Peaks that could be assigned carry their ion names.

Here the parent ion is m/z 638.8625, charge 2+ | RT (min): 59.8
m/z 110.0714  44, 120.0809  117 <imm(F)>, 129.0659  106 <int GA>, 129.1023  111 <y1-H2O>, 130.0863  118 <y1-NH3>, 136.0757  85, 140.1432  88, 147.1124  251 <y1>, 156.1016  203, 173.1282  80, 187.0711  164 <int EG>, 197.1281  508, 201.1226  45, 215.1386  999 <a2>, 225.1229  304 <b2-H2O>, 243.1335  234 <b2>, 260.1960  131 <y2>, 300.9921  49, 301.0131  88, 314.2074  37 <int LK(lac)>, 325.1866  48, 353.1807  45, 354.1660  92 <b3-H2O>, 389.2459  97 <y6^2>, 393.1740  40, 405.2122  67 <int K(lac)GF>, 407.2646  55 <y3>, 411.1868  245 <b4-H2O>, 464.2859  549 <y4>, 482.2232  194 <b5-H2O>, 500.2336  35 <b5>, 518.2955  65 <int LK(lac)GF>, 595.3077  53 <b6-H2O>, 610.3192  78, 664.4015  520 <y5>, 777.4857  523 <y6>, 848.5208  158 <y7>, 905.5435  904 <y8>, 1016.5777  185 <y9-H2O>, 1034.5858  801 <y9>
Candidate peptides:
#1 EIEGALK(lac)GFLK (90%)
PTMs: lactylation on K7
Formula: C59H97N13O18
Error: +2.3 ppm
Explained intensity: 84%
Cleavages seen: 9 of 10
Precursor neutral mass: 1275.710 Da

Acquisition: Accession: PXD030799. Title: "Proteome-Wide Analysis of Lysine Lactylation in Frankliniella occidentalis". The biological source of the sample is Frankliniella sp. BIOUG14947-G11. The sample: material: whole insect; extract: anti-lactyllysine immunoaffinity enrichment. The digestion used trypsin. Data were collected with HCD fragmentation on Q Exactive HF.